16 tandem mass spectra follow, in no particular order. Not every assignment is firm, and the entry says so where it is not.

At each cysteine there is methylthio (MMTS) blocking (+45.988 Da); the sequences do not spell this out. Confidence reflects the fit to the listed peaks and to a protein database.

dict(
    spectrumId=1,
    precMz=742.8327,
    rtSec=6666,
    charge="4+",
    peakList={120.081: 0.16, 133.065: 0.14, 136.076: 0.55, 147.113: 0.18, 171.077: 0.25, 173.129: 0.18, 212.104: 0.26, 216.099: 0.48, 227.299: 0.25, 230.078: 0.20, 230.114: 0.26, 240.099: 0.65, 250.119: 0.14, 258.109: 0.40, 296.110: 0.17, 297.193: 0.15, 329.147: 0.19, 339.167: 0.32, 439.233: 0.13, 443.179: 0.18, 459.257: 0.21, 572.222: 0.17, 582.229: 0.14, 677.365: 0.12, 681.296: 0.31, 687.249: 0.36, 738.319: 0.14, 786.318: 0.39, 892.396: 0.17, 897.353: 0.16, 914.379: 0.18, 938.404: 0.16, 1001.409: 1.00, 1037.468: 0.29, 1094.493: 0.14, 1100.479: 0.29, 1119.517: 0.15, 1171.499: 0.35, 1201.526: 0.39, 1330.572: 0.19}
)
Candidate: unassigned

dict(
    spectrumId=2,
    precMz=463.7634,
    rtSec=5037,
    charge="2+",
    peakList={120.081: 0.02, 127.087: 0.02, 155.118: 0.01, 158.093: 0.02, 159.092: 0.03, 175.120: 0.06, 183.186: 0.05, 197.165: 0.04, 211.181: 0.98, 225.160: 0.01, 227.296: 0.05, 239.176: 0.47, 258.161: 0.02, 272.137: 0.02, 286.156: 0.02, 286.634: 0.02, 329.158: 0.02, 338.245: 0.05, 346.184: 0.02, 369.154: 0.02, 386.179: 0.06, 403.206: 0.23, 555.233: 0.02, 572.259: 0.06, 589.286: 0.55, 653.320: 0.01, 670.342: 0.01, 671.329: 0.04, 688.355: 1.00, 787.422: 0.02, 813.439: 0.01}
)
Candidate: [+26.0157]-LVVWGGNR
ID confidence: highly likely, 85%
Modifications: an acetaldehyde adduct on the N-terminus
Calculated monoisotopic mass: 925.5134 Da
Error: -1.2 ppm
Assignments:
mz,ion
158.093,y1-NH3
159.092,W immonium
175.120,y1
211.181,a2
239.176,b2
258.161,internal VW-CO
272.137,y2-NH3
286.156,internal VW
286.634,y5-NH3^2
329.158,y3-NH3
338.245,b3
346.184,y3
386.179,y4-NH3
403.206,y4
572.259,y5-NH3
589.286,y5
671.329,y6-NH3
688.355,y6
787.422,y7

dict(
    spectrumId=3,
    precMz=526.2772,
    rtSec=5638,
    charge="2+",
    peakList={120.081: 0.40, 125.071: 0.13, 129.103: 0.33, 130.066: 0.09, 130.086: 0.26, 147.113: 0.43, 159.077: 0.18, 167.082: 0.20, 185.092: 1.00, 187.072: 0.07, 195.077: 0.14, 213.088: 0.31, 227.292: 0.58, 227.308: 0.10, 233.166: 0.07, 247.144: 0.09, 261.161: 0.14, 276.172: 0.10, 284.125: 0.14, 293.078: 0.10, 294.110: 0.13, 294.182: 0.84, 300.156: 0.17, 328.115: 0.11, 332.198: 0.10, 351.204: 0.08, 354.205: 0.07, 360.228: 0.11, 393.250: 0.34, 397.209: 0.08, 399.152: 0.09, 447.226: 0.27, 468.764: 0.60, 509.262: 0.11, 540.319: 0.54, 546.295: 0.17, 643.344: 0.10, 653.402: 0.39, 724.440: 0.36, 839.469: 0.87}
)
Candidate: DPN[+0.9840]AIFVFK
ID confidence: almost certain, 99%
Modifications: deamidation on N3
Calculated monoisotopic mass: 1050.5386 Da
Error: +1.2 ppm
Assignments:
mz,ion
120.081,F immonium
129.103,y1-H2O
130.086,y1-NH3
147.113,y1
159.077,internal N[+0.9840]A-CO
185.092,a2
187.072,internal N[+0.9840]A
195.077,b2-H2O
213.088,b2
233.166,internal IF-CO
247.144,internal FV
261.161,internal IF
276.172,y2-H2O
284.125,internal PN[+0.9840]A
294.182,y2
300.156,internal N[+0.9840]AI
328.115,b3
332.198,internal AIF
360.228,internal IFV
393.250,y3
397.209,internal PN[+0.9840]AI
399.152,b4
447.226,internal N[+0.9840]AIF
468.764,y8^2
540.319,y4
643.344,internal PN[+0.9840]AIFV
653.402,y5
724.440,y6
839.469,y7

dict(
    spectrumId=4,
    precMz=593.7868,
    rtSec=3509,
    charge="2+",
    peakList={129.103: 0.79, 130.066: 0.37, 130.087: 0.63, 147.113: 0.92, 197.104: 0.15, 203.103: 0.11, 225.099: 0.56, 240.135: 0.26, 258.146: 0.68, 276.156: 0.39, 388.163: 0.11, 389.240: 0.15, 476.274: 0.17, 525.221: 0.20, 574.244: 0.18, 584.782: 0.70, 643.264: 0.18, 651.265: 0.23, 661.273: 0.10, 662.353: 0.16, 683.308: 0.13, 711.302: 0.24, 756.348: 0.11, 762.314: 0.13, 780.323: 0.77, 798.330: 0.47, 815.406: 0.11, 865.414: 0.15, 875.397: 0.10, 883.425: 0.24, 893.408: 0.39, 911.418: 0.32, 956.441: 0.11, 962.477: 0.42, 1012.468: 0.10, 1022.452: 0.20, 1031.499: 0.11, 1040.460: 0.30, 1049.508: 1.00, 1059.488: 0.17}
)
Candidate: HSFH[+15.9949]WSLEK
ID confidence: more likely than not, 75%
Assignments:
mz,ion
129.103,y1-H2O
130.087,y1-NH3
147.113,y1
197.104,a2
225.099,b2
258.146,y2-H2O
276.156,y2
388.163,internal SFH[+15.9949]
389.240,y3
476.274,y4
525.221,b4
574.244,internal SFH[+15.9949]W
584.782,precursor-H2O^2
662.353,y5
683.308,a5
711.302,b5
780.323,b6-H2O
798.330,b6
815.406,y6
883.425,a7
893.408,b7-H2O
911.418,b7
962.477,y7
1012.468,a8
1022.452,b8-H2O
1031.499,y8-H2O
1040.460,b8
1049.508,y8

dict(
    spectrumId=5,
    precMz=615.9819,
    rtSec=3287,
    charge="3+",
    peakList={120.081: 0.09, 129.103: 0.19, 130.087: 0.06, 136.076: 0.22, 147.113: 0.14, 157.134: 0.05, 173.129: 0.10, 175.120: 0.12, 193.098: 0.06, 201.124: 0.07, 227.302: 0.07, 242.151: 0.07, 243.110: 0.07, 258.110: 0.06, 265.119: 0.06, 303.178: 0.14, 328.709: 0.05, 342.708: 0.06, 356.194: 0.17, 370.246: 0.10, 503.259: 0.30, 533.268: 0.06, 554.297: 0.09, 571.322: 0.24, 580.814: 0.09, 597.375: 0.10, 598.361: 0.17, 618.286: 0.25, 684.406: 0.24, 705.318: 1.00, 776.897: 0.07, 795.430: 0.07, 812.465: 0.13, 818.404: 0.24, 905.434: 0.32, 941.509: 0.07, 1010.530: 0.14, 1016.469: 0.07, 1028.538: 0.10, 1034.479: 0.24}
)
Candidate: KQISNLQQ[+0.9840]SISDAEQR
ID confidence: almost certain, 99%
Modifications: deamidation on Q8
Calculated monoisotopic mass: 1844.9228 Da
Error: +0.6 ppm
Assignments:
mz,ion
173.129,internal IS-CO
175.120,y1
201.124,internal IS
242.151,internal QI
258.110,internal QQ[+0.9840]
303.178,y2
342.708,b6^2
356.194,internal NLQ
370.246,b3
503.259,y4
554.297,b5-NH3
571.322,b5
618.286,y5
684.406,b6
705.318,y6
812.465,b7
818.404,y7
905.434,y8
941.509,b8
1010.530,b9-H2O
1016.469,y9-H2O
1028.538,b9
1034.479,y9

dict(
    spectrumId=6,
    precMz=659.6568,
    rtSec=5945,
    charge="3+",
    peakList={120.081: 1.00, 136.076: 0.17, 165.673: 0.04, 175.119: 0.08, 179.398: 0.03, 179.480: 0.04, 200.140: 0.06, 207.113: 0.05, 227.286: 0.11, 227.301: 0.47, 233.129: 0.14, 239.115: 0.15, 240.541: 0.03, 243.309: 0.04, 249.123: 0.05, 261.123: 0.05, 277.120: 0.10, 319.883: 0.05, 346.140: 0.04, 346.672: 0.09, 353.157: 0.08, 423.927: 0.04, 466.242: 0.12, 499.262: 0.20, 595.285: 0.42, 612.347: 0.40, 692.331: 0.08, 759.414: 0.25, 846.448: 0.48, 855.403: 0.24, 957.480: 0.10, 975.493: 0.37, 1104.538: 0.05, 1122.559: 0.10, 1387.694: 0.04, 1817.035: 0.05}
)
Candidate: THNLEPYFESFIN[-17.0265]NLR
ID confidence: less likely, 35%
Next best: THNLEPYFESFINN[-17.0265]LR - less likely, 35%
The peaks do not settle the modification site.
Assignments for the leading candidate:
mz,ion
120.081,F immonium
136.076,Y immonium
175.119,y1
233.129,internal PY-CO
239.115,b2
249.123,internal FE-CO
261.123,internal PY
277.120,internal FE
346.672,b6^2
353.157,b3
466.242,b4
499.262,y4
595.285,b5
612.347,y5
692.331,b6
759.414,y6
846.448,y7
855.403,b7
957.480,y8-H2O
975.493,y8
1122.559,y9

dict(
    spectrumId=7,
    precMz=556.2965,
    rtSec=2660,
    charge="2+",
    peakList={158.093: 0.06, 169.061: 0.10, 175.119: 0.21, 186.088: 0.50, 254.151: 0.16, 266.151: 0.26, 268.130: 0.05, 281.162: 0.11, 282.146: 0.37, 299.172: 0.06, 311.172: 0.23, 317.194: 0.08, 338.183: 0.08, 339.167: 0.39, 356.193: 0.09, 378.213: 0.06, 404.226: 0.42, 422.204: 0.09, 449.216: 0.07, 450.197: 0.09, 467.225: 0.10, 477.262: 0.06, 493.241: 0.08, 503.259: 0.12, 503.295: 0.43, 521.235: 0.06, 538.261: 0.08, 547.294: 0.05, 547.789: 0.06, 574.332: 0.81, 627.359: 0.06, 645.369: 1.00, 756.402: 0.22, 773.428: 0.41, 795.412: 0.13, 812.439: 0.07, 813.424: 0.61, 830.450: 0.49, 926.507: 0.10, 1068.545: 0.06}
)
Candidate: AN[-17.0265]LGQAAVSAAR
ID confidence: less likely, 35%
Next best: ANLGQ[-17.0265]AAVSAAR - less likely, 25%
The peaks do not settle the modification site.
Assignments for the leading candidate:
mz,ion
158.093,y1-NH3
169.061,b2
175.119,y1
186.088,internal GQ
254.151,a3
268.130,internal N[-17.0265]LG
282.146,b3
299.172,internal LGQ
311.172,a4
317.194,y3
339.167,b4
378.213,y8-H2O^2
404.226,y4
449.216,b5-H2O
450.197,b5-NH3
467.225,b5
503.295,y5
521.235,b6-NH3
538.261,b6
547.294,precursor-H2O^2
547.789,precursor-NH3^2
574.332,y6
627.359,y7-H2O
645.369,y7
756.402,y8-NH3
773.428,y8
812.439,y9-H2O
813.424,y9-NH3
830.450,y9
926.507,y10-NH3

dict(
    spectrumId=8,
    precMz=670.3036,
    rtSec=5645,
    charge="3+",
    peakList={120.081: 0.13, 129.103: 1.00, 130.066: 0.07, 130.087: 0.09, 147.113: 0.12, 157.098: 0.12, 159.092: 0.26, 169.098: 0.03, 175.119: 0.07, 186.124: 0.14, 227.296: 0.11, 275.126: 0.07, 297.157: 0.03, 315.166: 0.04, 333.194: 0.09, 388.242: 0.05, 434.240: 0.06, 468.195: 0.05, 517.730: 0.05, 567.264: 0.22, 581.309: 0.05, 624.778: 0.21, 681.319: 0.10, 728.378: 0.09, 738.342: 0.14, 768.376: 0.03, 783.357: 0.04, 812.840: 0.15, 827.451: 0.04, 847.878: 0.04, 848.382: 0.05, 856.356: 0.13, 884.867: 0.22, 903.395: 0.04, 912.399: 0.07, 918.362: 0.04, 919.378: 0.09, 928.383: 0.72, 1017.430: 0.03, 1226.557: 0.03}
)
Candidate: GKEEAWTDDQVFFTWK and a sodium ion in place of a proton (+21.982 Da), position not fixed by the fragments
ID confidence: highly likely, 90%
Assignments:
mz,ion
120.081,F immonium
129.103,y1-H2O
130.087,y1-NH3
147.113,y1
159.092,W immonium
169.098,b2-NH3
186.124,b2
297.157,b3-H2O
315.166,b3
333.194,y2
434.240,y3
581.309,y4
728.378,y5
783.357,y12^2
827.451,y6
847.878,y13^2
848.382,y13^2 iso1
903.395,y14-H2O^2
912.399,y14^2

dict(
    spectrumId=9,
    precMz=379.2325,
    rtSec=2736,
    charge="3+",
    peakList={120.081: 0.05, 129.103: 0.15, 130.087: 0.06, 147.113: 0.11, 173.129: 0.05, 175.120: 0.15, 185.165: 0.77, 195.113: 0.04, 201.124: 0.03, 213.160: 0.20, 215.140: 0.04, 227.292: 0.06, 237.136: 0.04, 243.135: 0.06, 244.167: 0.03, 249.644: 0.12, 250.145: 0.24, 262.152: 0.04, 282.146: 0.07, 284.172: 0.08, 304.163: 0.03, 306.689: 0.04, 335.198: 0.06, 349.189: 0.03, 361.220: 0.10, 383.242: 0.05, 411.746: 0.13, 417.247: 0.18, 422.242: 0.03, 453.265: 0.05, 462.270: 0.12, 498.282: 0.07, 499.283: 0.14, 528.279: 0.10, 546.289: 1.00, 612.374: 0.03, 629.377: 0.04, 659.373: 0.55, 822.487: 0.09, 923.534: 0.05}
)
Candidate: LVTD[-18.0106]LTKVHK
ID confidence: about even, 55%
Next best: LVTDLT[-18.0106]KVHK - less likely, 30%
The peaks do not settle the modification site.
Assignments for the leading candidate:
mz,ion
129.103,y1-H2O
130.087,y1-NH3
147.113,y1
185.165,a2
213.160,b2
284.172,y2
383.242,y3
411.746,y7^2
453.265,y8-H2O^2
462.270,y8^2
822.487,y7
923.534,y8

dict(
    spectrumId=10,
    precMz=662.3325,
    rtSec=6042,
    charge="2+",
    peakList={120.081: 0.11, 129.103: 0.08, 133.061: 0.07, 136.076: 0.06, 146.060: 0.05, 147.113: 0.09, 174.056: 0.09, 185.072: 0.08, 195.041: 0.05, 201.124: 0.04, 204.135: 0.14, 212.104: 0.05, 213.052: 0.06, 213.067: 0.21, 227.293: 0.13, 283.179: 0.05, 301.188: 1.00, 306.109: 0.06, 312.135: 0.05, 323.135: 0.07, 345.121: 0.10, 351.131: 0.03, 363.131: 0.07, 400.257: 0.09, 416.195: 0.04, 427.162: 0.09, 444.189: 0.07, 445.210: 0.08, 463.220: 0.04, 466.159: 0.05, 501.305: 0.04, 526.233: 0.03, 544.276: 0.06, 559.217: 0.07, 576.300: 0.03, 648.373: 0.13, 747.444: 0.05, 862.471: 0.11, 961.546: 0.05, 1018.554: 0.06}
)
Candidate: DW[+3.9949]GVDVFTVPGK
ID confidence: highly likely, 90%
Modifications: oxidation to kynurenine on W2
Calculated monoisotopic mass: 1322.6507 Da
Error: -0.2 ppm
Assignments:
mz,ion
120.081,F immonium
129.103,y1-H2O
147.113,y1
201.124,internal TV
204.135,y2
283.179,y3-H2O
301.188,y3
306.109,b2
345.121,b3-H2O
363.131,b3
400.257,y4
444.189,b4-H2O
463.220,internal DVFT
501.305,y5
559.217,b5-H2O
648.373,y6
747.444,y7
862.471,y8
961.546,y9
1018.554,y10

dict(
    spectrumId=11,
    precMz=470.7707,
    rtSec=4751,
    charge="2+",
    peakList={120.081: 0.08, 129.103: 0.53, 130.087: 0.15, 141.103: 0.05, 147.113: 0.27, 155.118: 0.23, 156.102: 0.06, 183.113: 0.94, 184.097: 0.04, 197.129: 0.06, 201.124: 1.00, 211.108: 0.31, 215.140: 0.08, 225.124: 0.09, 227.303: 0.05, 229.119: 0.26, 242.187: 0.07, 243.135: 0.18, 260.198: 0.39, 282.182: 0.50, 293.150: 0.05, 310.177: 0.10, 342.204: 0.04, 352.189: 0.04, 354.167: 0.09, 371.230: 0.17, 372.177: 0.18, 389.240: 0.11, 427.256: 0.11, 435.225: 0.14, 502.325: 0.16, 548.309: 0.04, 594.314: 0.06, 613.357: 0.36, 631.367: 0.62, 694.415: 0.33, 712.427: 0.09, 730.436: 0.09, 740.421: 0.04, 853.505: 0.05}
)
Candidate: D[-18.0106]IVELELK
ID confidence: more likely than not, 80%
Assignments:
mz,ion
129.103,y1-H2O
130.087,y1-NH3
147.113,y1
183.113,a2
201.124,internal VE-CO
211.108,b2
215.140,internal EL-CO
225.124,internal EL-H2O
229.119,internal VE
242.187,y2-H2O
243.135,internal EL
260.198,y2
282.182,a3
310.177,b3
342.204,internal IVE
354.167,internal ELE-H2O
371.230,y3-H2O
372.177,internal ELE
389.240,y3
502.325,y4
613.357,y5-H2O
631.367,y5
712.427,y6-H2O
730.436,y6

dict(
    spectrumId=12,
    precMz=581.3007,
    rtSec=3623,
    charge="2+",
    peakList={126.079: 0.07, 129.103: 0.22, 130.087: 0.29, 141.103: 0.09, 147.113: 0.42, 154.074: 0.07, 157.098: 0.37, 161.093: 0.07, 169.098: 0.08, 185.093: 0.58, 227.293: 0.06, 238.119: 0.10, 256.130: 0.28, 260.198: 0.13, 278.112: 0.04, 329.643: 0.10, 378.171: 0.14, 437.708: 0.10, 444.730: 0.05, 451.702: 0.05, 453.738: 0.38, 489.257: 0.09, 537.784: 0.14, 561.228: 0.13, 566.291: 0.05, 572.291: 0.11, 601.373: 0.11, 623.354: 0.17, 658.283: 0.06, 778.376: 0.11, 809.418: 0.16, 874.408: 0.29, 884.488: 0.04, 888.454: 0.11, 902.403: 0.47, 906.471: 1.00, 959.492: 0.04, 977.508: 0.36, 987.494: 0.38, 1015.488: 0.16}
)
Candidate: SPAPGEPPFIK and a sodium ion in place of a proton (+21.982 Da), position not fixed by the fragments
ID confidence: highly likely, 90%
Assignments:
mz,ion
129.103,y1-H2O
130.087,y1-NH3
141.103,internal PA-CO
147.113,y1
157.098,a2
169.098,internal PA
185.093,b2
238.119,b3-H2O
256.130,b3
260.198,y2
444.730,y8-H2O^2
453.738,y8^2
489.257,y9^2
537.784,y10^2
561.228,b6
572.291,precursor-H2O^2
601.373,y5
658.283,b7
809.418,y7
874.408,a9
888.454,y8-H2O
902.403,b9
906.471,y8
959.492,y9-H2O
977.508,y9
987.494,a10
1015.488,b10

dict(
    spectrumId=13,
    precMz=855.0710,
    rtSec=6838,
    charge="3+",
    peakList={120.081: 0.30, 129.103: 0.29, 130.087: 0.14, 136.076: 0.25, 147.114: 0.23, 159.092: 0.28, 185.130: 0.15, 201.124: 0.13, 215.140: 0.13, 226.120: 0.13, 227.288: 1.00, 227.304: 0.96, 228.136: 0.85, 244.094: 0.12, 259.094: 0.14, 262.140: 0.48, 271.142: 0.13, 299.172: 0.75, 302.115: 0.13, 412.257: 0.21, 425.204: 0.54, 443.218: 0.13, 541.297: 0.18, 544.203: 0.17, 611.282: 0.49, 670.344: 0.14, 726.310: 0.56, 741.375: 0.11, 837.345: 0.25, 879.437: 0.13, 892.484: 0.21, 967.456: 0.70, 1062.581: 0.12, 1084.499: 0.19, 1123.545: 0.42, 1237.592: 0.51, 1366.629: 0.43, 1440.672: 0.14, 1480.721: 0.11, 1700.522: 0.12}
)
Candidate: VQALEEANNDLENK[+27.9949]IQDWYDK
ID confidence: highly likely, 90%
Modifications: formylation on K14
Calculated monoisotopic mass: 2562.1874 Da
Error: +1.5 ppm
Assignments:
mz,ion
129.103,y1-H2O
130.087,y1-NH3
136.076,Y immonium
147.114,y1
159.092,W immonium
185.130,internal AL
228.136,b2
244.094,internal EN
259.094,internal EE
262.140,y2
271.142,internal NK[+27.9949]
299.172,b3
302.115,internal DW
412.257,b4
425.204,y3
443.218,internal ALEE
541.297,b5
611.282,y4
670.344,b6
726.310,y5
741.375,b7
837.345,y6-NH3
967.456,y7
1084.499,b10
1123.545,y8
1237.592,y9
1366.629,y10
1440.672,b13

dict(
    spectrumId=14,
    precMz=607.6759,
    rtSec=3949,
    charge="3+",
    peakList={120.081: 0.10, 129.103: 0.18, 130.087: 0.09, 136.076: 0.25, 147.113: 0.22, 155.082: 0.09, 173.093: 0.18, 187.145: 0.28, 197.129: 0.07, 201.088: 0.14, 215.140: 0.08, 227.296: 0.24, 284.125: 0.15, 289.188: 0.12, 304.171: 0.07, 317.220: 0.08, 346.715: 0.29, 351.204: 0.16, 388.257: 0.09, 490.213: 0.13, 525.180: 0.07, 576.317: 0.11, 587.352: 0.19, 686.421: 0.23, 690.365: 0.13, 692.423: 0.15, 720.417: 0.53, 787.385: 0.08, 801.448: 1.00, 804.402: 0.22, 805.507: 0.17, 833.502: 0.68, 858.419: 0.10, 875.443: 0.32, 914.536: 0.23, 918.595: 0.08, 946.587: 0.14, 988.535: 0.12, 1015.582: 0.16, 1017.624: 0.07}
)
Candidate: RPIH[+15.9949]SILIANNGMAAVK
ID confidence: more likely than not, 65%
Next best: RP[+15.9949]IHSILIANNGMAAVK - less likely, 10%
The peaks do not settle the modification site.
Assignments for the leading candidate:
mz,ion
129.103,y1-H2O
130.087,y1-NH3
147.113,y1
304.171,b5^2
317.220,y3
388.257,y4
576.317,y6
690.365,y7
692.423,a6
720.417,b6
787.385,y8-NH3
804.402,y8
805.507,a7
833.502,b7
858.419,y9-NH3
875.443,y9
918.595,a8
946.587,b8
988.535,y10
1017.624,b9

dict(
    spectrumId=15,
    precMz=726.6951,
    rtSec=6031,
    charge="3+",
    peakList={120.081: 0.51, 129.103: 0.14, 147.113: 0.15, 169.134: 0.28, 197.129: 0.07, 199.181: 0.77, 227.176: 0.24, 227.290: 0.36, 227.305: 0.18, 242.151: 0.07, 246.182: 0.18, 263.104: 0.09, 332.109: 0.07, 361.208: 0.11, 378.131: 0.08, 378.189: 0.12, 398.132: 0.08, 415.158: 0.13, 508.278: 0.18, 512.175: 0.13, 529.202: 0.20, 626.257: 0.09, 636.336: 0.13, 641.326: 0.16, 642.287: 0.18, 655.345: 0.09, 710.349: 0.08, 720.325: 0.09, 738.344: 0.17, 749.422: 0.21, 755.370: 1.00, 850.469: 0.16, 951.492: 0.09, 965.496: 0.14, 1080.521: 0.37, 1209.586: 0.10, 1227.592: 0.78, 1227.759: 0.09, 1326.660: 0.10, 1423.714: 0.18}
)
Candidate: IIN[+0.9840]GGGQNPVFDDTLQFDVK
ID confidence: highly likely, 95%
Modifications: deamidation on N3
Calculated monoisotopic mass: 2177.0641 Da
Error: -0.3 ppm
Assignments:
mz,ion
120.081,F immonium
129.103,y1-H2O
147.113,y1
169.134,internal PV-CO
197.129,internal PV
199.181,a2
227.176,b2
242.151,internal LQ
246.182,y2
263.104,internal FD
332.109,internal DDT
361.208,y3
378.131,internal FDD
508.278,y4
636.336,y5
641.326,b7
738.344,b8-NH3
749.422,y6
755.370,b8
850.469,y7
951.492,b10
965.496,y8
1080.521,y9
1209.586,y10-H2O
1227.592,y10
1326.660,y11
1423.714,y12

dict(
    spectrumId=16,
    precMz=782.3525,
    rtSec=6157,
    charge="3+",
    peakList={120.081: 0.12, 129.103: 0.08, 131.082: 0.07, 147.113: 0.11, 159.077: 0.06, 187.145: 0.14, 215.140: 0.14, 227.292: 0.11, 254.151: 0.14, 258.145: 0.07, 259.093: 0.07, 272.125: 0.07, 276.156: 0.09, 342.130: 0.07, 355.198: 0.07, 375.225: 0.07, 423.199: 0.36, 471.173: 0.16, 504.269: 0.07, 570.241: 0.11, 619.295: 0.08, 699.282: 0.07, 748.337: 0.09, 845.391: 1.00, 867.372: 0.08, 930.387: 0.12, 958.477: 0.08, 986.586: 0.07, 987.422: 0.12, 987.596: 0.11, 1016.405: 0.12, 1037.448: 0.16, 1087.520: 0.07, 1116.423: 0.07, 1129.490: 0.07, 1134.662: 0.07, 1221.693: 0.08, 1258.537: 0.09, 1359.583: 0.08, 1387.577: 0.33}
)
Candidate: GTITLEECTIEEIPEDEVEK with a sodium ion in place of a proton (+21.982 Da); the site is not settled
ID confidence: highly likely, 90%
Assignments:
mz,ion
129.103,y1-H2O
131.082,a2
147.113,y1
159.077,b2
187.145,internal TI-CO
215.140,internal TI
254.151,b3-H2O
258.145,y2-H2O
259.093,internal EE
276.156,y2
342.130,internal PED
355.198,b4-H2O
375.225,y3
423.199,y7^2
471.173,internal PEDE
504.269,y4
570.241,internal PEDEV
619.295,y5
699.282,internal PEDEVE
748.337,y6
845.391,y7
930.387,y15^2
958.477,y8
1016.405,b9
1037.448,y17^2
1087.520,y9
1129.490,b10
1258.537,b11
1359.583,a12
1387.577,b12

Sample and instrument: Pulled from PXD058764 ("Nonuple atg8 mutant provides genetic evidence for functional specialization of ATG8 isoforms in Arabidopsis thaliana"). Species of origin: Arabidopsis thaliana. Digestion protease: trypsin. These are HCD spectra acquired on Orbitrap Exploris 480.